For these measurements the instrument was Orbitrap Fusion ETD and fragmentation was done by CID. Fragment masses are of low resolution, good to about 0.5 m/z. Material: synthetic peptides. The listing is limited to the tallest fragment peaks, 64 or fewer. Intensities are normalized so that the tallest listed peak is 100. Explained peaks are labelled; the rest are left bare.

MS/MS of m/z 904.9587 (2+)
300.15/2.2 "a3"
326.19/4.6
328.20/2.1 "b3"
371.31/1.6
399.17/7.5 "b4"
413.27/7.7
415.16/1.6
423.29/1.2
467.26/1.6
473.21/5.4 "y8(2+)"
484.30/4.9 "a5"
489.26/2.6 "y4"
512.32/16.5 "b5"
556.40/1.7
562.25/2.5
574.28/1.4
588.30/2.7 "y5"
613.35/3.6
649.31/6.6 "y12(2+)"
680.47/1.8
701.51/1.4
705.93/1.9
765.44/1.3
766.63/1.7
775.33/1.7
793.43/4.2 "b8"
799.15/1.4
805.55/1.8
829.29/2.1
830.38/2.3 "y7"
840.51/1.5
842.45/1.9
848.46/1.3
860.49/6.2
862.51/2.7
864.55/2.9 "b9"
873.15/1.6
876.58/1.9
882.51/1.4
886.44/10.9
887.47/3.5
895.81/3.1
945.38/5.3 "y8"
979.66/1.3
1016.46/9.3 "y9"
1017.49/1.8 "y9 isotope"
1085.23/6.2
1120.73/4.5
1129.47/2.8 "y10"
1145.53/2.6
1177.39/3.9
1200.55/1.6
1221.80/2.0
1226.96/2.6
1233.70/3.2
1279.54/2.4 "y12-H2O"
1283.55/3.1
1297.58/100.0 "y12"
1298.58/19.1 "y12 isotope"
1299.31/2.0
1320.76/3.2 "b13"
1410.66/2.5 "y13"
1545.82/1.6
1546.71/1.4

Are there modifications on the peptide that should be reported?
Affirmative: oxidation on M14.

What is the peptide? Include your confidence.
LVDAIPALADELVM[Oxidation]EHG
Probability correct: 0.99

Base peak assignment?
mz=1297.58; ion=y12; description=the last 12 residues (PALADELVMEHG), charge 1+

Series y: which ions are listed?
y4, y5, y7, y8, y9, y10, y12 and y13.

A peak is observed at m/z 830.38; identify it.
Ion: y7. m/z: 830.38. Corresponds to the last 7 residues (ELVMEHG), charge 1+.